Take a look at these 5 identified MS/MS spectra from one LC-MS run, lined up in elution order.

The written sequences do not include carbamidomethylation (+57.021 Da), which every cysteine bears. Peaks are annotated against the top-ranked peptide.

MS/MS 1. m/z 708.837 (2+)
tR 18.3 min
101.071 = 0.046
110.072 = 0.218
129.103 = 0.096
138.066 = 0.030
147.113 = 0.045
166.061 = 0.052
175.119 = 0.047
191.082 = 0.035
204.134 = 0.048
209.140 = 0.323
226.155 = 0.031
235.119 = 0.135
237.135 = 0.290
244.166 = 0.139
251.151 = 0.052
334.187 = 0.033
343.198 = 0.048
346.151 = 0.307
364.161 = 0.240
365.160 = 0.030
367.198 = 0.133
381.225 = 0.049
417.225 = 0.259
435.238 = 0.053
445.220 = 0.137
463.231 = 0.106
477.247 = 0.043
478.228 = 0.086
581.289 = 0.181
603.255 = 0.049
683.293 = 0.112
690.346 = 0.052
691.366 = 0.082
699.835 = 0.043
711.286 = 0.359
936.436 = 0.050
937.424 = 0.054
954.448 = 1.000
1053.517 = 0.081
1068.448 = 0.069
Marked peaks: 147.113 y1 +K, 244.166 y2 +P, 381.225 y3 +H, 954.448 y9, 1053.517 y10 +V, 364.161 b3 +EPH, 463.231 b4 +V, 129.103 y1-H2O, 226.155 y2-H2O, 435.238 y4-NH3, 936.436 y9-H2O, 937.424 y9-NH3, 346.151 b3-H2O, 445.220 b4-H2O, 699.835 prec-H2O++, 209.140 internal HV-CO, 235.119 internal PH, 237.135 internal HV, 334.187 internal PHV, 110.072 immonium H
Ranked matches:
#1 EPHVPGTSCAHPK (confidence 90%)

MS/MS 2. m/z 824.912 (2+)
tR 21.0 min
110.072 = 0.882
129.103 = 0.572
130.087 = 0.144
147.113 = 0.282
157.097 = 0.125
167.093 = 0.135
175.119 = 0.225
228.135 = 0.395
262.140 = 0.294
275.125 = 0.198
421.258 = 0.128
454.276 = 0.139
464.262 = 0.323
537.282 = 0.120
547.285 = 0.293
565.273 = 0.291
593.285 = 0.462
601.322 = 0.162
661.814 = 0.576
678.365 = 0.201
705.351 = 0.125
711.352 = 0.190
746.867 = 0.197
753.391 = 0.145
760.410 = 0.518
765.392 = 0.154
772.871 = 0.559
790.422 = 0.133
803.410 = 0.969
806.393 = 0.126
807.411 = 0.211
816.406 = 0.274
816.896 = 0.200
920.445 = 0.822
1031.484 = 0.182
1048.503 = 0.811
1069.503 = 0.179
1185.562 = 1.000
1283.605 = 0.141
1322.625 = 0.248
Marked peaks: 175.119 y1 +R, 547.285 y5, 705.351 y7 +SA, 920.445 y10 +GSA, 1048.503 y11 +Q, 1185.562 y12 +H, 593.285 y12++, 1322.625 y13 +H, 661.814 y13++, 711.352 y14++ +V, 746.867 y15++ +A, 157.097 b1 +(carb)-L, 228.135 b2 +A, 464.262 b4 +VH, 601.322 b5 +H, 129.103 a1, 816.406 prec-NH3++, 275.125 internal HH, 110.072 immonium H
Ranked matches:
#1 (carb)-LAVHHQGSASAPSTSR (confidence 99%)

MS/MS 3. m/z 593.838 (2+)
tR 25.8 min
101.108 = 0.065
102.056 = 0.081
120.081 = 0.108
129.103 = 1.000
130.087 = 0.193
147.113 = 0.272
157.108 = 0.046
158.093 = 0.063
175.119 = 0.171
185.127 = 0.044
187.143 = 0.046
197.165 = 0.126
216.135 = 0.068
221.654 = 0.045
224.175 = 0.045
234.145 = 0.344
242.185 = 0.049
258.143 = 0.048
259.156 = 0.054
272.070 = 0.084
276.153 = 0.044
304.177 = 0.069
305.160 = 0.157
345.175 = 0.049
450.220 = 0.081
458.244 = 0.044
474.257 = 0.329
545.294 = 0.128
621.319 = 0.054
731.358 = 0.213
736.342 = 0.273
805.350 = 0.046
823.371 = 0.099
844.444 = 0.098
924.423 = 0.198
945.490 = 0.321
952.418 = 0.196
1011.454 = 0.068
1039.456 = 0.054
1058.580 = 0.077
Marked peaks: 147.113 y1 +K, 276.153 y2 +E, 474.257 y4 +PT, 545.294 y5 +A, 731.358 y7 +GQ(deam), 844.444 y8 +I, 945.490 y9 +T, 1058.580 y10 +I, 242.185 b2 +KI, 129.103 y1-H2O, 130.087 y1-NH3, 258.143 y2-H2O, 224.175 b2-H2O, 101.108 a1, 102.056 immonium E
Ranked matches:
#1 KITIGQ(deam)APTEK (confidence 99%)

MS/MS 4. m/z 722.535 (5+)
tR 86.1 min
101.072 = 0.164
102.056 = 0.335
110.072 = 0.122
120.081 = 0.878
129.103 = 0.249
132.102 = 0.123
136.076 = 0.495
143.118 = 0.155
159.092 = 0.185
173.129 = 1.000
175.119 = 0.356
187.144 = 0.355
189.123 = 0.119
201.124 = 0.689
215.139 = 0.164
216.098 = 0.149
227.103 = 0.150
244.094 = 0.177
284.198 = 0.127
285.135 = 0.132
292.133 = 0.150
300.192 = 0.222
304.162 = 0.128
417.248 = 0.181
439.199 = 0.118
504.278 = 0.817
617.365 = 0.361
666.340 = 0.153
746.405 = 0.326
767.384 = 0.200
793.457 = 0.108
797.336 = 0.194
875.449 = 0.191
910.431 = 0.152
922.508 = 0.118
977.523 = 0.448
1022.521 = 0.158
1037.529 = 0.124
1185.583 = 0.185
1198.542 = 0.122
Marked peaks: 175.119 y1 +R, 304.162 y2 +E, 417.248 y3 +L, 504.278 y4 +S, 617.365 y5 +L, 746.405 y6 +E, 875.449 y7 +E, 1022.521 y8 +F, 1185.583 y9 +Y, 1198.542 y19++, 201.124 b2 +TV, 300.192 b3 +V, 173.129 a2, 227.103 internal PE, 102.056 immonium E, 120.081 immonium F, 136.076 immonium Y
Ranked matches:
#1 TVVVNCNPETVSTDFDECDKLYFEELSLER (confidence 90%)

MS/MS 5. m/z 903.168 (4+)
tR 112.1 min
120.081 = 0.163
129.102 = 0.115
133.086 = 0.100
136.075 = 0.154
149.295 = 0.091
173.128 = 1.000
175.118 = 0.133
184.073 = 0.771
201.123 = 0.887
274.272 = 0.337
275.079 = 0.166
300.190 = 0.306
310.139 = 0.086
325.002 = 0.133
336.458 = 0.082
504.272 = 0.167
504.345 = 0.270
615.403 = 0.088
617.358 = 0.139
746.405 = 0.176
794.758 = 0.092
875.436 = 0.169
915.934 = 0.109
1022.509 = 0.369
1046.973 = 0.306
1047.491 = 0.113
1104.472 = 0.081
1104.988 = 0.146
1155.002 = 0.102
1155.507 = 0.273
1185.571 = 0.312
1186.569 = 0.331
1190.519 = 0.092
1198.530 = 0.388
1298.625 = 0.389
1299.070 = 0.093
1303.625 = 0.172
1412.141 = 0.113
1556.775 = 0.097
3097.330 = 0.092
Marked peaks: 175.118 y1 +R, 504.272 y4 +SLE, 617.358 y5 +L, 746.405 y6 +E, 875.436 y7 +E, 1022.509 y8 +F, 1185.571 y9 +Y, 915.934 y14++, 1046.973 y16++ +FD, 1104.472 y17++ +D, 1155.002 y18++ +T, 1198.530 y19++ +S, 201.123 b2 +TV, 300.190 b3 +V, 173.128 a2, 275.079 internal NC, 120.081 immonium F, 136.075 immonium Y, 1155.507 y18++ isotope, 1186.569 y9 isotope
Ranked matches:
#1 TVVVNCNPETVSTDFDECDKLYFEELSLER via the M+1 peak (confidence 85%)

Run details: In terms of species, the sample is from Homo sapiens. The sample: material: liver tissue; method: LC-MS/MS, Q Exactive HF. Proteolysis was carried out with trypsin. Method used for fragmentation: HCD.